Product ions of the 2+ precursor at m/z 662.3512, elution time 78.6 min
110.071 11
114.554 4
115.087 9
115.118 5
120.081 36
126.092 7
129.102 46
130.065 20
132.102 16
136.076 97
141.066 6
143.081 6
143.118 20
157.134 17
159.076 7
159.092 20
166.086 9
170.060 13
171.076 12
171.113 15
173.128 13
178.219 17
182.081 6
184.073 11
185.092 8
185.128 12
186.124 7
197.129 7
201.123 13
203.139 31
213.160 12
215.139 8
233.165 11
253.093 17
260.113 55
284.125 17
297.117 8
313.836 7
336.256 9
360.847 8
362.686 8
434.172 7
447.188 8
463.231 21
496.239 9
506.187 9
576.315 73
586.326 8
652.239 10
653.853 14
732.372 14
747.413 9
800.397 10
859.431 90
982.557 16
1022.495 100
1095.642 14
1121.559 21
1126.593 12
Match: DHPIIPADYVAI
Estimated probability: 99%
Other contenders: n/a
Calculated monoisotopic mass: 1322.6871 Da
Error: +0.6 ppm
Backbone bonds with an ion: 7 of 11
Protein match: Carbamoyl-phosphate synthase [ammonia], mitochondrial (CPS1, P31327)
Position in protein: 1297-1308
Protein's organism: Homo sapiens
Order not fixed by the main ion series: D1-H2, P3-I4, P6-D8
Fragment matches:
* 110.071 = immonium H
* 132.102 = y(1)
* 136.076 = immonium Y
* 143.118 = internal VA-CO
* 171.113 = internal VA
* 185.128 = y(2)-H2O
* 203.139 = y(2)
* 253.093 = b(2)
* 284.125 = internal PAD
* 447.188 = internal PADY
* 463.231 = b(4)
* 576.315 = b(5)
* 859.431 = b(8)
* 1022.495 = b(9)
* 1121.559 = b(10)

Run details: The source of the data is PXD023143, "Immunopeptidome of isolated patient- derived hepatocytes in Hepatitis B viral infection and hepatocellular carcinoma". The biological source of the sample is Homo sapiens. Recorded for this sample: extract: HLA-I bound peptides (immunoprecipitation). The peptides were not produced by a protease digestion step. Fragmentation by HCD; spectra measured on Orbitrap Fusion Lumos.